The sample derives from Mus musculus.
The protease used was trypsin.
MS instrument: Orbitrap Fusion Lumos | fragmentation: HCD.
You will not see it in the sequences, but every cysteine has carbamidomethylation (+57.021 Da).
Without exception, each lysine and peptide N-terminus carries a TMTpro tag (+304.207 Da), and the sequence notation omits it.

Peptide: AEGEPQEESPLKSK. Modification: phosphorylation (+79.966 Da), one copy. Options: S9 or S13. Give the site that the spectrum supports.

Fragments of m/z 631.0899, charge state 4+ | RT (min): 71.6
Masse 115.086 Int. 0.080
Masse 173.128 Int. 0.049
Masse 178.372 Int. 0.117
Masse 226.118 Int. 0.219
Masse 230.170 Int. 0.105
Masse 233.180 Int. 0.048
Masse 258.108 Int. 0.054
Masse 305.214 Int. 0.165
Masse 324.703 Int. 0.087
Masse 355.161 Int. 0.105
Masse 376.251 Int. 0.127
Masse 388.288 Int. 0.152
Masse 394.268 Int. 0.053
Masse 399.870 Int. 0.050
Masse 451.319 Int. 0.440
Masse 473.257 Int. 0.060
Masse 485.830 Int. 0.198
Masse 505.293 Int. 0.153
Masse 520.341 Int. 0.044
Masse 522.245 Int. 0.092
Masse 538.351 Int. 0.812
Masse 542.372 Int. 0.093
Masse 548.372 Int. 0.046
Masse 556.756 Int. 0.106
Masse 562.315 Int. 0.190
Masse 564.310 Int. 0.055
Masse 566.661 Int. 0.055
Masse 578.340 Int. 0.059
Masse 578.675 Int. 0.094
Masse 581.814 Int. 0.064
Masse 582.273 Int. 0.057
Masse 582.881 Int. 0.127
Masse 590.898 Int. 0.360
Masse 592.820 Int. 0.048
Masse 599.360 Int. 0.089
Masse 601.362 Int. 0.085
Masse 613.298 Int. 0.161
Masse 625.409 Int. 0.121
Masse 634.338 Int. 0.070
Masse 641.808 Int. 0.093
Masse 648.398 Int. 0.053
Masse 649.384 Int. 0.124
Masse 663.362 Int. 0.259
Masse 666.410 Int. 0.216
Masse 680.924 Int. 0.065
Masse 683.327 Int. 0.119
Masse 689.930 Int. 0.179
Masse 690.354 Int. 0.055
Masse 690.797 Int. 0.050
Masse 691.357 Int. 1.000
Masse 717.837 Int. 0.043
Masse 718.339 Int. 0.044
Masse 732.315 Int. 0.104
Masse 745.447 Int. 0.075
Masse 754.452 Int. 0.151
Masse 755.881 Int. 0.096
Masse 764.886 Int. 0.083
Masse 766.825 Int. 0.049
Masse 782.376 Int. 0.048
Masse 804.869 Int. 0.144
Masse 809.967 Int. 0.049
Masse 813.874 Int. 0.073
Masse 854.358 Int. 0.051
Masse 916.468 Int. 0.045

Answer: S9 (AEGEPQEES(+79.97)PLKSK). A modification at S9 accounts for y3++ at 485.830, y2 at 538.351 and y5++ at 590.898, whereas one at S13 does not.

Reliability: 99%
Marked peaks: 451.32 -> y1, 538.35 -> y2, 485.83 -> y3++, 542.37 -> y4++, 590.90 -> y5++, 394.27 -> y5+++, 376.25 -> b1, 505.29 -> b2, 562.32 -> b3, 691.36 -> b4, 916.47 -> b6, 520.34 -> y2-H2O, 625.41 -> y6-H3PO4++, 689.93 -> y7-H3PO4++, 754.45 -> y8-H3PO4++, 663.36 -> a4, 226.12 -> int(PQ), 258.11 -> int(QE), 355.16 -> int(EPQ), 305.21 -> intact tag